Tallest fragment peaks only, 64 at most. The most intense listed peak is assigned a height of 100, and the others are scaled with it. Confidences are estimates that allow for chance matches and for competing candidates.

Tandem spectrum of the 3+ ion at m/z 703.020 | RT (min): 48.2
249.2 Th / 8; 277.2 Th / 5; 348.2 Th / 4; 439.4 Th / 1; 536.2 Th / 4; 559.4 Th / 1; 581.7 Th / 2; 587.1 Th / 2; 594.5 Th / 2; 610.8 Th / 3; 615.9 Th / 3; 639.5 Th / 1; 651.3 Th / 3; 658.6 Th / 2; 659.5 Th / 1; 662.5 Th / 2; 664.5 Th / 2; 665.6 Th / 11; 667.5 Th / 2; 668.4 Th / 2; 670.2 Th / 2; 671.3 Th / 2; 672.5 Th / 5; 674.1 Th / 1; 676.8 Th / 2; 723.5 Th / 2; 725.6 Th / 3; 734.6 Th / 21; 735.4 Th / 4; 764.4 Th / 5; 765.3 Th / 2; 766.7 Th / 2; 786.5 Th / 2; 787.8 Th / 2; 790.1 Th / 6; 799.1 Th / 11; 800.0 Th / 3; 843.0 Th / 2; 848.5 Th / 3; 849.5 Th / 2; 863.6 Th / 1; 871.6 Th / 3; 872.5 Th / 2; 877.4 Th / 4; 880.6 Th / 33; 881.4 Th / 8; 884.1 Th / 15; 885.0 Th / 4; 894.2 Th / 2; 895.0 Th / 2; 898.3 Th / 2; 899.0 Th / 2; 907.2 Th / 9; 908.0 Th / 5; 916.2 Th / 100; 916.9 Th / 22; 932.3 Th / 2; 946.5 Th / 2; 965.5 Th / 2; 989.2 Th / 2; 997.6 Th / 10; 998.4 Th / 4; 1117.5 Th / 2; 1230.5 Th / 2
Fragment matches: none
Top candidate: none found
Precursor neutral mass: 2106.038 Da

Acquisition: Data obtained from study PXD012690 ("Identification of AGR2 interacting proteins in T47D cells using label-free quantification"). Biological source: Homo sapiens. The study identifies proteins interacting with the ER protein disulfide isomerase AGR2 in T47D breast cancer cells. Lysates from DSP-crosslinked or non-crosslinked cells were pulled down with the AGR2-specific peptide aptamer E7 or the nonspecific control peptide F4. Eluates were analysed by label-free quantification LC-MS/MS in four technical injections each. The sample: strain: T47D; material: cell lysate pull-down eluate; medium: DMEM high glucose with 10% fetal bovine serum. Protein cleavage by trypsin. Recorded with CID fragmentation (instrument: LTQ Orbitrap Velos). Expect fragment mass errors of up to 0.5 m/z.